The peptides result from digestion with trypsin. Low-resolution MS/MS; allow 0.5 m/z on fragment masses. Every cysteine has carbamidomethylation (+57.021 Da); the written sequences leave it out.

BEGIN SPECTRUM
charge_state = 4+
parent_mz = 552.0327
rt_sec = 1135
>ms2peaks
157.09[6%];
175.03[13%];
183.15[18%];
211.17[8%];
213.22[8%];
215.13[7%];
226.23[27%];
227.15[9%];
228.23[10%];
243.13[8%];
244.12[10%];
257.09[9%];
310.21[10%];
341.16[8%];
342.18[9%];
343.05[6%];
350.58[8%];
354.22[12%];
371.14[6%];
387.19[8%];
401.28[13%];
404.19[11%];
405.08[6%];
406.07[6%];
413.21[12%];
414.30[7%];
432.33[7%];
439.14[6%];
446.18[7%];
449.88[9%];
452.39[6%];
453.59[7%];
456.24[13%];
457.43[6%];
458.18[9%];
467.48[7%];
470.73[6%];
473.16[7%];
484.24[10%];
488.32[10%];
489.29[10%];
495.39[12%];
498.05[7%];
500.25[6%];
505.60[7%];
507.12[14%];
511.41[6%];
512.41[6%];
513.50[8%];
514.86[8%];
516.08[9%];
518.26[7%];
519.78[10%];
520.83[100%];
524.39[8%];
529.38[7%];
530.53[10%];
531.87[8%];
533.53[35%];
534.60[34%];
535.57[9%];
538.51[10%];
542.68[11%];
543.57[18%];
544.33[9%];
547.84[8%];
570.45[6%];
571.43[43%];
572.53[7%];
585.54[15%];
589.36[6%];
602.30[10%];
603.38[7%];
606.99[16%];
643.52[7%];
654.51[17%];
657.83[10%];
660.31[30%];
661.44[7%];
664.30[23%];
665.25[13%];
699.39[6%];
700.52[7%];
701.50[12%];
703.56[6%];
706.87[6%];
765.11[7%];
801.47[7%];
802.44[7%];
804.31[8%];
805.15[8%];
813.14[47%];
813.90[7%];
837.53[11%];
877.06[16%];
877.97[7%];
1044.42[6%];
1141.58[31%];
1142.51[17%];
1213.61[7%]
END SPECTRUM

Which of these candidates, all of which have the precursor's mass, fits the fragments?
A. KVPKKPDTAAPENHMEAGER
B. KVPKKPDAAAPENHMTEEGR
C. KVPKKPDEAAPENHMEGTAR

Answer C: KVPKKPDEAAPENHMEGTAR. Ion matches (b and y): 13 for A, 14 for B and 21 for C.

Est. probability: 0.99
Annotation: 175.03 = y1 +R, 404.19 = y4 +GTA, 664.30 = y6 +ME, 801.47 = y7 +H, 401.28 = y7 2+, 1044.42 = y9 +EN, 1141.58 = y10 +P, 571.43 = y10 2+, 606.99 = y11 2+ +A, 706.87 = y13 2+ +EA, 813.14 = y15 2+ +PD, 877.06 = y16 2+ +K, 660.31 = y18 3+ +PK, 228.23 = b2 +KV, 514.86 = b14 3+, 157.09 = y1-H2O, 387.19 = y4-NH3, 211.17 = b2-NH3, 665.25 = y6 isotope, 1142.51 = y10 isotope